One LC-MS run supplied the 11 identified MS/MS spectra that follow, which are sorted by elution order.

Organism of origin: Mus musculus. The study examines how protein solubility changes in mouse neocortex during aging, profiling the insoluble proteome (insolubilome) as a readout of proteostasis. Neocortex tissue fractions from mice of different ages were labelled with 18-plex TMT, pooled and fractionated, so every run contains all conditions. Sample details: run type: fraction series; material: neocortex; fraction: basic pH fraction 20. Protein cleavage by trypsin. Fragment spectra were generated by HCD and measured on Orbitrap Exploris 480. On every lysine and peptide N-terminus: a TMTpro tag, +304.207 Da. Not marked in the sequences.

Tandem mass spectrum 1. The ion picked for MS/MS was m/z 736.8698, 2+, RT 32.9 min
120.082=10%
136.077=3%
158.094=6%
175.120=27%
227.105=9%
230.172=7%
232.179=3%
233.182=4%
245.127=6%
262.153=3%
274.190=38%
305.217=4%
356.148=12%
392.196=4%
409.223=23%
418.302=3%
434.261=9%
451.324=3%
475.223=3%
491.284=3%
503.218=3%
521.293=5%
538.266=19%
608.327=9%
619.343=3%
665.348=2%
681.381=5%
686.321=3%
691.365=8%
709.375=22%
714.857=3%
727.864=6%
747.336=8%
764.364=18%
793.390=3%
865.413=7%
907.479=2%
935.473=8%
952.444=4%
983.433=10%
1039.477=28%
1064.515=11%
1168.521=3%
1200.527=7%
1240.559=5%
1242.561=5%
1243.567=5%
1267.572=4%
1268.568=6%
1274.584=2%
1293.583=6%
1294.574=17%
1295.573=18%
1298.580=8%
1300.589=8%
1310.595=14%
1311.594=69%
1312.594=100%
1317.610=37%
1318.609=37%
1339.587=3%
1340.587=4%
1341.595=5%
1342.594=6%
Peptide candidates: {"ESSTPEEFSR": "99%"}
Theoretical neutral mass: 1471.7115 Da
Protein: Citron Rho-interacting kinase (Cit, P49025)
Protein positions: 1368-1377
Protein's organism: Mus musculus
Order taken from the database: P5-E6
Peak labels: 120.082 imm. F, 158.094 y1-NH3, 175.120 y1, 245.127 y2-NH3, 262.153 y2, 305.217 cleaved tag, 356.148 int(PEE), 392.196 y3-NH3, 409.223 y3, 434.261 b1, 503.218 int(PEEF), 521.293 b2, 538.266 y4, 608.327 b3, 681.381 a4, 691.365 b4-H2O, 709.375 b4, 727.864 prec-H2O++, 747.336 y6-NH3, 764.364 y6, 865.413 y7, 907.479 a6, 935.473 b6, 952.444 y8, 1039.477 y9, 1064.515 b7

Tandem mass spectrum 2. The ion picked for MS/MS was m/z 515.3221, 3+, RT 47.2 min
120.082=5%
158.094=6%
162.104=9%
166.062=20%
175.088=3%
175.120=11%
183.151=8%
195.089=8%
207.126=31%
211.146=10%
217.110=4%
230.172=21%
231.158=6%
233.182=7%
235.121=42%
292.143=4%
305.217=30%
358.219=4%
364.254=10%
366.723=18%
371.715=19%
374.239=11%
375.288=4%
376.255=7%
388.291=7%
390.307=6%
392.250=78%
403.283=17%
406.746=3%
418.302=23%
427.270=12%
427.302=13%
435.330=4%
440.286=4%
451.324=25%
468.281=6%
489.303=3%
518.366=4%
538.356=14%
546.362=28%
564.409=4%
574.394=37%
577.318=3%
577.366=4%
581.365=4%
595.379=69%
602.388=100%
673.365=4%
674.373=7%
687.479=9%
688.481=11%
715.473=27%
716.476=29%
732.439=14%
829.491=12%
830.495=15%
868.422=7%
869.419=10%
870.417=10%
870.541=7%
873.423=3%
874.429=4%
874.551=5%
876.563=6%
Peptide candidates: {"SPLIPHGSK": "99%"}
Theoretical neutral mass: 1542.9379 Da
Order taken from the database: none
Peak labels: 183.151 int(PL-CO), 195.089 int(HG), 207.126 int(PH-CO), 211.146 int(PL), 235.121 int(PH), 292.143 int(PHG), 305.217 cleaved tag, 364.254 a1, 366.723 y4++, 392.250 b1, 451.324 y1, 489.303 b2, 538.356 y2, 574.394 a3, 577.366 y3-H2O, 595.379 y3, 602.388 b3, 687.479 a4, 715.473 b4, 732.439 y4, 829.491 y5

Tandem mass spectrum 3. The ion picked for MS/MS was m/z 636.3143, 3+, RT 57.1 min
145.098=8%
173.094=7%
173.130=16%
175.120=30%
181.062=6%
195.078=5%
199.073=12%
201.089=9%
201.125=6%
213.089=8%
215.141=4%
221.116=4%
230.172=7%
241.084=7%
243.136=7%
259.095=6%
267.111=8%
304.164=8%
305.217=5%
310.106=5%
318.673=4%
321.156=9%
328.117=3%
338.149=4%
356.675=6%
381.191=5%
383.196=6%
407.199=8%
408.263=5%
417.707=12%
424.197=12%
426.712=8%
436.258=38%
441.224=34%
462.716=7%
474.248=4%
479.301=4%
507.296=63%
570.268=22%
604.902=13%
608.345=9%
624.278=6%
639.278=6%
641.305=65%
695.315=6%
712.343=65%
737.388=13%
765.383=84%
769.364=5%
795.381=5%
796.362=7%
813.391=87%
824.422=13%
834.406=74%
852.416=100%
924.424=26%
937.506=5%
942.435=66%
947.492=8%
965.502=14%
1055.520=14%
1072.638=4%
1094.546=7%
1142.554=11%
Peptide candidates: {"MAEESLETAAEHER": "99%"}
Theoretical neutral mass: 1905.9063 Da
Protein: Exocyst complex component 6B (Exoc6b, A6H5Z3)
Protein positions: 6-19
Protein's organism: Mus musculus
Order taken from the database: none
Peak labels: 145.098 int(TA-CO), 173.094 int(TA), 173.130 int(SL-CO), 175.120 y1, 201.089 int(AE), 201.125 int(SL), 215.141 int(LE-CO), 221.116 y3++, 241.084 int(EE-H2O), 243.136 int(LE), 259.095 int(EE), 267.111 int(EH), 304.164 y2, 305.217 cleaved tag, 321.156 y5++, 338.149 int(AEH), 356.675 y6++, 407.199 y7++, 408.263 a1, 424.197 y3-NH3, 436.258 b1, 441.224 y3, 462.716 y8-H2O++, 479.301 a2, 507.296 b2, 570.268 y4, 608.345 a3, 624.278 y5-NH3, 641.305 y5, 695.315 y6-NH3, 712.343 y6, 737.388 a4, 765.383 b4, 795.381 y7-H2O, 796.362 y7-NH3, 813.391 y7, 824.422 a5, 834.406 b5-H2O, 852.416 b5, 924.424 y8-H2O, 937.506 a6, 942.435 y8, 947.492 b6-H2O, 965.502 b6, 1055.520 y9, 1094.546 b7, 1142.554 y10

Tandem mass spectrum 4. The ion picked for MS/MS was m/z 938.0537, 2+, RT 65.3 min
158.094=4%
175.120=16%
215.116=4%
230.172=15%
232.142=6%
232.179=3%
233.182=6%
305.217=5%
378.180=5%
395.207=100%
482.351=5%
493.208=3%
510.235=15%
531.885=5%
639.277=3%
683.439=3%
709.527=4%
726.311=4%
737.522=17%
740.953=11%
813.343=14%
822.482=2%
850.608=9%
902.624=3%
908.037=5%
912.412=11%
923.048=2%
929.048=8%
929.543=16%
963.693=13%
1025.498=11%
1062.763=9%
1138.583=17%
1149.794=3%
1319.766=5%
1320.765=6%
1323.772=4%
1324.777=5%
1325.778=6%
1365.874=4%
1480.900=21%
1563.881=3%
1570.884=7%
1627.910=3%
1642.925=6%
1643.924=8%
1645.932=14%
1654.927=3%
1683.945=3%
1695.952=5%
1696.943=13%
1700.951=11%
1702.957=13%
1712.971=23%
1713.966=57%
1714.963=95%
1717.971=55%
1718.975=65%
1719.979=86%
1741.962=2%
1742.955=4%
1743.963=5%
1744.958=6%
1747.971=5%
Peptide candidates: {"KLLVSSEDYGR": "99%"}
Theoretical neutral mass: 1874.0759 Da
Protein: Spectrin alpha chain, non-erythrocytic 1 (Sptan1, P16546)
Protein positions: 1784-1794
Protein's organism: Mus musculus
Order taken from the database: none
Peak labels: 158.094 y1-NH3, 175.120 y1, 215.116 y2-NH3, 232.142 y2, 305.217 cleaved tag, 378.180 y3-NH3, 395.207 y3, 493.208 y4-NH3, 510.235 y4, 639.277 y5, 683.439 b7++, 709.527 a1, 726.311 y6, 737.522 b1, 740.953 b8++, 813.343 y7, 822.482 b9++, 850.608 b2, 912.412 y8, 929.048 prec-H2O++, 929.543 prec-NH3++, 963.693 b3, 1025.498 y9, 1062.763 b4, 1138.583 y10, 1149.794 b5, 1365.874 b7, 1480.900 b8, 1683.945 b10-NH3

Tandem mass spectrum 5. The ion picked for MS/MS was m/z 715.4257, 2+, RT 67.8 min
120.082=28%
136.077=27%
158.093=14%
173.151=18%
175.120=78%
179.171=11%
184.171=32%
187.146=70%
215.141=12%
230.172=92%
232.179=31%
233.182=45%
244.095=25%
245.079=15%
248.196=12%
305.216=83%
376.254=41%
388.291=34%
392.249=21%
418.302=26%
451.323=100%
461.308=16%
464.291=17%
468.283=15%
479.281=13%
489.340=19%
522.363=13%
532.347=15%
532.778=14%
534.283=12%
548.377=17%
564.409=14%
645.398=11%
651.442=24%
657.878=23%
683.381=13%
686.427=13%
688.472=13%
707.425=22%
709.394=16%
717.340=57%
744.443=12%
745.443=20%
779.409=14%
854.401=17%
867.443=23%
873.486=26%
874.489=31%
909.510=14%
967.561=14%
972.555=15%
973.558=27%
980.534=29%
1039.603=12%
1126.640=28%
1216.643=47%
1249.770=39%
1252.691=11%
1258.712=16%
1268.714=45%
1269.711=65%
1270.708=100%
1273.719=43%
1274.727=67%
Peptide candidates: {"SSWNSLK": "90%"}
Theoretical neutral mass: 1428.8222 Da
Protein: Voltage-dependent T-type calcium channel subunit alpha (Cacna1i, E9Q7P2)
Protein positions: 947-953
Protein's organism: Mus musculus
Order taken from the database: W3-N4
Peak labels: 305.216 cleaved tag, 392.249 b1, 451.323 y1, 479.281 b2, 564.409 y2, 651.442 y3, 779.409 b4

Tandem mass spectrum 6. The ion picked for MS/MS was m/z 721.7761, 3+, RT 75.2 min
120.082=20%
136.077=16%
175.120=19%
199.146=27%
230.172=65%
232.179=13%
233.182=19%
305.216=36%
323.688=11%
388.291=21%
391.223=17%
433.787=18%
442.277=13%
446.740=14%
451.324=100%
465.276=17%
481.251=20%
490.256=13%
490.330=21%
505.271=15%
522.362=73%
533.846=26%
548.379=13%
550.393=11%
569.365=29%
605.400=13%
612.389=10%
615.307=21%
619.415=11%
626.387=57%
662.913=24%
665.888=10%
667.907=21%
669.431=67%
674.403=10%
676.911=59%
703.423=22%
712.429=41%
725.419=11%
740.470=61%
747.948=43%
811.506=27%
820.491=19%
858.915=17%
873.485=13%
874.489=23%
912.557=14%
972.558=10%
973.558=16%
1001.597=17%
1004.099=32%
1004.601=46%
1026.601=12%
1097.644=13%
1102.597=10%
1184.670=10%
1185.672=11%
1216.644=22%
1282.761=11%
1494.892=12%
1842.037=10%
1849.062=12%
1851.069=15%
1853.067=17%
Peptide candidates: {"KELSANTAAFAK": "99%"}
Theoretical neutral mass: 2162.2881 Da
Protein: Sorting nexin-2 (Snx2, Q9CWK8)
Protein positions: 335-346
Protein's organism: Mus musculus
Order taken from the database: K1-E2
Peak labels: 120.082 imm. F, 305.216 cleaved tag, 433.787 b2++, 451.324 y1, 490.330 b3++, 522.362 y2, 533.846 b4++, 569.365 b5++, 626.387 b6++, 667.907 b7-H2O++, 669.431 y3, 676.911 b7++, 703.423 b8-H2O++, 712.429 b8++, 740.470 y4, 747.948 b9++, 811.506 y5, 912.557 y6, 1026.601 y7, 1097.644 y8, 1184.670 y9, 1185.672 y9 isotope, 1494.892 b9

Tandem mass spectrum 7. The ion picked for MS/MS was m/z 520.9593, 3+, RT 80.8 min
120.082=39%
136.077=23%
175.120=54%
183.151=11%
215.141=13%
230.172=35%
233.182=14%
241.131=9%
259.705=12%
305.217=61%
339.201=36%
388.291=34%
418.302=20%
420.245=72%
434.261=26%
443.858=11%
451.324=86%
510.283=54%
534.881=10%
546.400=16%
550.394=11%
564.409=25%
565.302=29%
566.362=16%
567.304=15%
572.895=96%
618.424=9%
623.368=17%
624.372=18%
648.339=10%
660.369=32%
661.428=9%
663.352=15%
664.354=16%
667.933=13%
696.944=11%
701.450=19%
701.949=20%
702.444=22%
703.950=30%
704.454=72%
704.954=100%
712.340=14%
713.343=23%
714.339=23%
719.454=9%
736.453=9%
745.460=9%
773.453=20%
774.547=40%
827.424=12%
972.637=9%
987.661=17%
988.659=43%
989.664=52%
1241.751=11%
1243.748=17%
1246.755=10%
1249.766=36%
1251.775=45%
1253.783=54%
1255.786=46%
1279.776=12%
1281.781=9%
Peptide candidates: {"EMM(ox)LLLPTHR": "90%"}
Theoretical neutral mass: 1559.8488 Da
Protein: Dedicator of cytokinesis protein 3 (Dock3, Q8CIQ7)
Protein positions: 1775-1784
Protein's organism: Mus musculus
Order taken from the database: P7-H9
Peak labels: 175.120 y1, 305.217 cleaved tag, 434.261 b1, 510.283 y4, 565.302 b2, 623.368 y5, 648.339 b3-CH4SO, 712.340 b3, 736.453 y6

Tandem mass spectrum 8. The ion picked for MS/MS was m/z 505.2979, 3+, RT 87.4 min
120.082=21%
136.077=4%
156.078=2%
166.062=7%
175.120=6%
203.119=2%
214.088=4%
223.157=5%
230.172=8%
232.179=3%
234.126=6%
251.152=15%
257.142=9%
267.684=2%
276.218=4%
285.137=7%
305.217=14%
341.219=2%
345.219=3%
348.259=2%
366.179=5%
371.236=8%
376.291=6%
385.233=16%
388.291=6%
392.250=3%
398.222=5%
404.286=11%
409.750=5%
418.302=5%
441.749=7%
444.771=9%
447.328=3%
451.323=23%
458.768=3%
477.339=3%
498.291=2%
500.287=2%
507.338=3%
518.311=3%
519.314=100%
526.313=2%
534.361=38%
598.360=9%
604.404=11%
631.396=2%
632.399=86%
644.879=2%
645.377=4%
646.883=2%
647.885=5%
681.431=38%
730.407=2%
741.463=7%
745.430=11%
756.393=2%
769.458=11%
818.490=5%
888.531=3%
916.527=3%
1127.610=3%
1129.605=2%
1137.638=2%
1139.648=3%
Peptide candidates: {"VDLHFM(ox)K": "99%"}
Theoretical neutral mass: 1512.8620 Da
Order taken from the database: none
Peak labels: 120.082 imm. F, 223.157 int(LH-CO), 251.152 int(LH), 257.142 int(HF-CO), 285.137 int(HF), 305.217 cleaved tag, 366.179 int(DLH), 376.291 a1, 385.233 b4++, 398.222 int(LHF), 404.286 b1, 409.750 y4-CH4SO++, 441.749 y4++, 451.323 y1, 458.768 b5++, 498.291 y5++, 519.314 b2, 534.361 y2-CH4SO, 598.360 y2, 604.404 a3, 632.399 b3, 681.431 y3-CH4SO, 741.463 a4, 745.430 y3, 769.458 b4, 818.490 y4-CH4SO, 888.531 a5, 916.527 b5

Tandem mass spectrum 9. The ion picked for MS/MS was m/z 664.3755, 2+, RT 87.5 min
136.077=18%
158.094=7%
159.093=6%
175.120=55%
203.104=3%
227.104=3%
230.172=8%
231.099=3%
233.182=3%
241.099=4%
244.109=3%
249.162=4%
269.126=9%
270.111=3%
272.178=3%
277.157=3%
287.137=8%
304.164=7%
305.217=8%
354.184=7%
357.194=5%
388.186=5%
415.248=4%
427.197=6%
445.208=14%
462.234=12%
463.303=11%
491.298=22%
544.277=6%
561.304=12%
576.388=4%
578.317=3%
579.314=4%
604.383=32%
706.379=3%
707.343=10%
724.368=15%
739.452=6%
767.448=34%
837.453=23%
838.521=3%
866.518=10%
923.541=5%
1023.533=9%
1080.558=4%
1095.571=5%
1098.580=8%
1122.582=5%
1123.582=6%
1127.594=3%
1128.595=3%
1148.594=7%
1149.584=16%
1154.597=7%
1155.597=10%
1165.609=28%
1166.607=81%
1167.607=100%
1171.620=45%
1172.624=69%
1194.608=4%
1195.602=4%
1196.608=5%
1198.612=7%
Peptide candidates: {"WLYVGTER": "99%"}
Theoretical neutral mass: 1326.7257 Da
Order taken from the database: none
Peak labels: 136.077 imm. Y, 158.094 y1-NH3, 159.093 imm. W, 175.120 y1, 287.137 y2-NH3, 304.164 y2, 305.217 cleaved tag, 388.186 y3-NH3, 445.208 y4-NH3, 462.234 y4, 463.303 a1, 491.298 b1, 544.277 y5-NH3, 561.304 y5, 576.388 a2, 604.383 b2, 707.343 y6-NH3, 724.368 y6, 739.452 a3, 767.448 b3, 837.453 y7, 838.521 a4, 866.518 b4, 923.541 b5

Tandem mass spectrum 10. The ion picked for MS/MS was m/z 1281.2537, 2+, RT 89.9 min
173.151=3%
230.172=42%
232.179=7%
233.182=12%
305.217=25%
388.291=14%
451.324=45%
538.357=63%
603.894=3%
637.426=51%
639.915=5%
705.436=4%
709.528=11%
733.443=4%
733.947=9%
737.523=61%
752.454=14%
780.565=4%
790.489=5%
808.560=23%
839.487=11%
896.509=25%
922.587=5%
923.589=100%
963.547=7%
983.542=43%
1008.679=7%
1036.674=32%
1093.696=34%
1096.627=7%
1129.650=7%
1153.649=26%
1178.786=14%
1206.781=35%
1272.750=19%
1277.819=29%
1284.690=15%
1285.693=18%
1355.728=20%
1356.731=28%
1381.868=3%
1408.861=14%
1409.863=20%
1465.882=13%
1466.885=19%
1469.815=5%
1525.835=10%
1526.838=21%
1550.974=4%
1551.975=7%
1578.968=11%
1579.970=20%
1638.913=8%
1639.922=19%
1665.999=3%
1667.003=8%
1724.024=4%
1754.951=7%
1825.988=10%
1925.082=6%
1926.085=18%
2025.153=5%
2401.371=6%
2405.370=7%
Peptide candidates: {"KADIGIAMGISGSDVSK": "99%"}
Theoretical neutral mass: 2560.4716 Da
Protein: Sodium/potassium-transporting ATPase subunit alpha-2 (Atp1a2, Q6PIE5)
Protein positions: 724-740
Protein's organism: Mus musculus
Order taken from the database: none
Peak labels: 305.217 cleaved tag, 451.324 y1, 538.357 y2, 637.426 y3, 709.528 a1, 733.443 b9++, 737.523 b1, 752.454 y4, 780.565 a2, 808.560 b2, 839.487 y5, 896.509 y6, 923.589 b3, 983.542 y7, 1008.679 a4, 1036.674 b4, 1093.696 b5, 1096.627 y8, 1153.649 y9, 1178.786 a6, 1206.781 b6, 1272.750 prec-NH3++, 1277.819 b7, 1284.690 y10, 1285.693 y10 isotope, 1355.728 y11, 1356.731 y11 isotope, 1408.861 b8, 1409.863 b8 isotope, 1465.882 b9, 1466.885 b9 isotope, 1525.835 y13, 1550.974 a10, 1578.968 b10, 1579.970 b10 isotope, 1638.913 y14, 1665.999 b11, 1925.082 b14

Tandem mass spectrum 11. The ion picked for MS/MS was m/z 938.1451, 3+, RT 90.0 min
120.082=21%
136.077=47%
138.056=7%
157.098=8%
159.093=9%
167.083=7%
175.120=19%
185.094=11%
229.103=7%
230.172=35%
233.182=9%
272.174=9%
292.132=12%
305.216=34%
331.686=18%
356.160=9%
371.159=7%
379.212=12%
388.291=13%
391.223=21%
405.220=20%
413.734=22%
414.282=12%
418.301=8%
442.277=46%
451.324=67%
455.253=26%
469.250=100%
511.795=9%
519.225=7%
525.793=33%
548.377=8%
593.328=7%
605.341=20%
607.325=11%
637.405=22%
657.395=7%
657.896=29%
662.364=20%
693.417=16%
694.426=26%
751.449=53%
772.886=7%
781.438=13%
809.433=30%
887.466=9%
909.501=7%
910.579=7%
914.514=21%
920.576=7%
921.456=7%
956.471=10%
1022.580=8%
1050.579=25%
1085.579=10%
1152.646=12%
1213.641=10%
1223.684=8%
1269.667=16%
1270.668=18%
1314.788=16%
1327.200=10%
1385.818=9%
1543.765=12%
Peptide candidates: {"HYGFQLYQSDPSGNYGGWK": "99%"}
Theoretical neutral mass: 2811.3902 Da
Protein: Proteasome subunit alpha type-4 (Psma4, Q9R1P0)
Protein positions: 142-160
Protein's organism: Mus musculus
Order taken from the database: Q8-D10, P11-S12, G13-N14
Peak labels: 120.082 imm. F, 136.077 imm. Y, 157.098 int(PS-CO), 159.093 imm. W, 167.083 int(PS-H2O), 185.094 int(PS), 292.132 int(YQ), 305.216 cleaved tag, 331.686 b3++, 356.160 int(PSGN), 405.220 b4++, 414.282 a1, 442.277 b1, 451.324 y1, 469.250 b5++, 519.225 int(PSGNY), 525.793 b6++, 605.341 b2, 607.325 b7++, 637.405 y2, 662.364 b3, 694.426 y3, 751.449 y4, 781.438 a4, 809.433 b4, 914.514 y5, 1022.580 a6, 1050.579 b6, 1085.579 y7, 1213.641 b7, 1269.667 y9, 1270.668 y9 isotope, 1543.765 b10